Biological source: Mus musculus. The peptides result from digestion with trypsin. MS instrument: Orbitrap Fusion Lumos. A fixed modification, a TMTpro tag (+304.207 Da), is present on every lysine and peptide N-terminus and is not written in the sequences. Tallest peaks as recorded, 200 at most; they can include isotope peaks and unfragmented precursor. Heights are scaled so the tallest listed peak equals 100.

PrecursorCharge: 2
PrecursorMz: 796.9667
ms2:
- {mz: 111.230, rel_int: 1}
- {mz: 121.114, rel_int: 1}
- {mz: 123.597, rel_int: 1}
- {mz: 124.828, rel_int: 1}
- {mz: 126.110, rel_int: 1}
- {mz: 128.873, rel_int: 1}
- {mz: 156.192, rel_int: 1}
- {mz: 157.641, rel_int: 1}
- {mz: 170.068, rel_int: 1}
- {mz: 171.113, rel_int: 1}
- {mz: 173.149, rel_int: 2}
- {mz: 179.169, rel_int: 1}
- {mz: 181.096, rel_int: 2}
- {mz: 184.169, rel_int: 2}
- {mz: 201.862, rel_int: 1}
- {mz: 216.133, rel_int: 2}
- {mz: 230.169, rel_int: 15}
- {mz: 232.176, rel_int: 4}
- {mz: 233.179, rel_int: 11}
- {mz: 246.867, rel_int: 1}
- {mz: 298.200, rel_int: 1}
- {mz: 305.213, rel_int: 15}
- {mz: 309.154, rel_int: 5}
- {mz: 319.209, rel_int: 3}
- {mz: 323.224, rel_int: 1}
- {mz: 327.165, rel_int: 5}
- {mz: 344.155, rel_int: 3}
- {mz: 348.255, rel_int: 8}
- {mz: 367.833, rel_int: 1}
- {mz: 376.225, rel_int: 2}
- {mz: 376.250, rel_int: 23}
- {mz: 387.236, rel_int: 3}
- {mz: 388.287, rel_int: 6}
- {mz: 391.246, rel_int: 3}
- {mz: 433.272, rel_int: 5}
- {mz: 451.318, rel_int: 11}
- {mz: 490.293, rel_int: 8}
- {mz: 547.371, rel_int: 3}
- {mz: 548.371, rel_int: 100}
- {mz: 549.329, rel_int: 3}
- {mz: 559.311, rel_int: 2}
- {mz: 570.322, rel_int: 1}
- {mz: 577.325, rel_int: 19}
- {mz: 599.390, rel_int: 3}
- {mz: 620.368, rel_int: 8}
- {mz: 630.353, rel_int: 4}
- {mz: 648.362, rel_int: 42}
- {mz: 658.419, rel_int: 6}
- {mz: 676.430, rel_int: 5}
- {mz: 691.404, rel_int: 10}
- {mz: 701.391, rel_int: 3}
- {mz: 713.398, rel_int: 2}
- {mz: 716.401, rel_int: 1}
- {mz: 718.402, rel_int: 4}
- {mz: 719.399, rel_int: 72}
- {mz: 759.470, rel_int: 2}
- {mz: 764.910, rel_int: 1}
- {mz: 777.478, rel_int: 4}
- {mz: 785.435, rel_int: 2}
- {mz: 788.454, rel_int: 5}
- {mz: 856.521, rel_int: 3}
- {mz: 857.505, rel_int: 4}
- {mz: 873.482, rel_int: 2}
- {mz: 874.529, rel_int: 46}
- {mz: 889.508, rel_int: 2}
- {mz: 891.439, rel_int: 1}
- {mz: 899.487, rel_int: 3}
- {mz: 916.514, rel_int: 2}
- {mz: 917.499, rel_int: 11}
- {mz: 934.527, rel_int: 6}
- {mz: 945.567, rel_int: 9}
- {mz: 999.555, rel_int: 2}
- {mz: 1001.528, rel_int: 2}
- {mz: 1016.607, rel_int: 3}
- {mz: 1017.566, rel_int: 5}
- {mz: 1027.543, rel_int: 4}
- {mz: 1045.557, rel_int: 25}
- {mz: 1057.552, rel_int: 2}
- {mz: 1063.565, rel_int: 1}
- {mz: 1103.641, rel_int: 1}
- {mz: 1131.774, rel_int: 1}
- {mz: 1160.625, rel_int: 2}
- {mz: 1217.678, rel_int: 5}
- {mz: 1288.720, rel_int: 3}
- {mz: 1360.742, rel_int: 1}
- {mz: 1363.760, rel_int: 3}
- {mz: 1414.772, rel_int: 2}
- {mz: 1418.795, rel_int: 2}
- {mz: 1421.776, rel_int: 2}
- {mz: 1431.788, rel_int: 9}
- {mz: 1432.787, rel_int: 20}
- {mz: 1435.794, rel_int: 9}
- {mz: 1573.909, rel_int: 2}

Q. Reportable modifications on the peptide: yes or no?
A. No, there is none to report.

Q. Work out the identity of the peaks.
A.
| m/z | ion |
|---|---|
| 451.318 | y1 |
| 548.371 | y2 |
| 676.430 | y3 |
| 777.478 | y4 |
| 874.529 | y5 |
| 945.567 | y6 |
| 1016.607 | y7 |
| 1103.641 | y8 |
| 1217.678 | y10 |
| 376.250 | b1 |
| 433.272 | b2 |
| 490.293 | b3 |
| 577.325 | b4 |
| 648.362 | b5 |
| 719.399 | b6 |
| 917.499 | b8 |
| 1045.557 | b9 |
| 658.419 | y3-18 |
| 759.470 | y4-18 |
| 856.521 | y5-18 |
| 857.505 | y5-17 |
| 559.311 | b4-18 |
| 630.353 | b5-18 |
| 701.391 | b6-18 |
| 899.487 | b8-18 |
| 1027.543 | b9-18 |
| 348.255 | a1 |
| 549.329 | a4 |
| 620.368 | a5 |
| 691.404 | a6 |
| 889.508 | a8 |
| 1017.566 | a9 |
| 788.454 | p-17(2+) |
| 309.154 | int PTQ-18 |
| 327.165 | int PTQ |
| 305.213 | intact tag |

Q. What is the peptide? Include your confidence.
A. AGGSAAPTQPK
Assignment confidence: almost certain

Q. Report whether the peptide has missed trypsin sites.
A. No, none.

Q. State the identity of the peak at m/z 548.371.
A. Ion y2 is the peak at m/z 548.371: the last 2 residues (PK), charge 1+.

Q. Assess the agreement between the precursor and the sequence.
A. Theoretical m/z 796.9662; mass error +0.6 ppm.